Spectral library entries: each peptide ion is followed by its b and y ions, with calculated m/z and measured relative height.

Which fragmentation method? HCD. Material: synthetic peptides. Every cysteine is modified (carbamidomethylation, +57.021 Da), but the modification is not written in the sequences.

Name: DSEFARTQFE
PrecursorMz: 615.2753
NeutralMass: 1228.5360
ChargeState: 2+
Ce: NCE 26
masses: [148.060, 203.066, 295.129, 332.109, 423.187, 449.725, 468.215, 479.177, 514.246, 524.235, 541.749, 550.214, 557.762, 680.336, 706.315, 751.373, 807.363, 898.442, 935.422, 1027.484, 1082.490]
heights: [47, 32, 100, 41, 4, 6, 13, 12, 5, 9, 15, 5, 2, 37, 23, 92, 12, 96, 91, 23, 23]
label: ["y1", "b2", "y2", "b3", "y3", "y7(2+)", "b8(2+)", "b4", "y8(2+)", "y4", "b9(2+)", "b5", "y9(2+)", "y5", "b6", "y6", "b7", "y7", "b8", "y8", "b9"]

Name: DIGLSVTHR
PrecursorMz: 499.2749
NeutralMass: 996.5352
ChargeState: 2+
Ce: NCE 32
masses: [175.119, 229.118, 286.140, 300.167, 312.178, 356.709, 385.219, 399.224, 413.226, 441.761, 512.294, 599.326, 712.410, 769.432]
heights: [10, 22, 33, 4, 4, 4, 16, 2, 15, 3, 13, 71, 12, 100]
label: ["y1", "b2", "b3", "y5(2+)", "y2", "y6(2+)", "y7(2+)", "b4", "y3", "y8(2+)", "y4", "y5", "y6", "y7"]

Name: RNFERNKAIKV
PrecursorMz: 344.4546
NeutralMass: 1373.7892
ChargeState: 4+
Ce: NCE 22
masses: [118.086, 215.655, 246.181, 271.151, 276.852, 339.518, 352.185, 359.265, 368.889, 377.212, 409.207, 414.774, 418.220, 419.911, 430.302, 473.254, 479.296, 508.773, 547.262, 565.315]
heights: [12, 27, 36, 42, 12, 76, 15, 45, 9, 9, 42, 15, 33, 91, 24, 100, 12, 12, 6, 30]
label: ["y1", "y4(2+)", "y2", "b2", "y7(3+)", "b8(3+)", "b5(2+)", "y3", "y9(3+)", "b9(3+)", "b6(2+)", "y7(2+)", "b3", "b10(3+)", "y4", "b7(2+)", "y8(2+)", "b8(2+)", "b4", "b9(2+)"]

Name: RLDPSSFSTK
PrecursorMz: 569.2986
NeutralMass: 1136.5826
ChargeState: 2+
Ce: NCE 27
masses: [248.160, 385.219, 569.304, 753.378, 803.405, 890.437, 991.484]
heights: [1, 5, 100, 5, 1, 2, 2]
label: ["y2", "b3", "b5", "y7", "b7", "b8", "b9"]

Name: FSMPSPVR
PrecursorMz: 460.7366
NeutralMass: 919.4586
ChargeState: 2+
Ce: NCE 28
masses: [175.119, 235.108, 278.166, 343.686, 371.240, 458.272, 555.325, 686.365, 773.397]
heights: [2, 16, 18, 11, 4, 6, 100, 16, 14]
label: ["y1", "b2", "y5(2+)", "y6(2+)", "y3", "y4", "y5", "y6", "y7"]